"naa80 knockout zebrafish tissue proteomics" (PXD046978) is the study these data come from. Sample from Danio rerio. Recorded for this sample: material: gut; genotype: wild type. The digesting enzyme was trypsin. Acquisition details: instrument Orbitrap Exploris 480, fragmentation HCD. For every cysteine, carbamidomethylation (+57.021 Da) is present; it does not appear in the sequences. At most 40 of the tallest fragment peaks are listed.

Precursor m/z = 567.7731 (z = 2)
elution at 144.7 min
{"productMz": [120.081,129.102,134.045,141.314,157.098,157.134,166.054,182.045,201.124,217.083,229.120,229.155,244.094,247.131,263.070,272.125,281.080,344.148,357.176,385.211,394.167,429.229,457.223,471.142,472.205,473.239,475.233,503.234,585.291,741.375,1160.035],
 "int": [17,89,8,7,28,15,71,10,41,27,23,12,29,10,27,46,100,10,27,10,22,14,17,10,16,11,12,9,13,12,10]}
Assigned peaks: y1 at 166.054, y2 at 281.080, y3 at 394.167, b2 at 157.098, b3 at 272.125, b4 at 385.211, b7 at 741.375, y2-CH4SO at 217.083, y2-H2O at 263.070, a2 at 129.102, int. DL-CO at 201.124, int. DL at 229.120, int. DQ at 244.094, int. DLD at 344.148, int. LDQ at 357.176, int. DLDQ at 472.205
Assignment: GVDLDQLLDM(ox) (prob. 0.99)
Theoretical neutral mass: 1133.5274 Da
Error: +3.7 ppm
Intensity explained: 77%
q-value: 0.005
Protein match: 40S ribosomal protein S15 (rps15, Q6Q421)
Position in protein: 19-28
Cleavage: one end was not made by the enzyme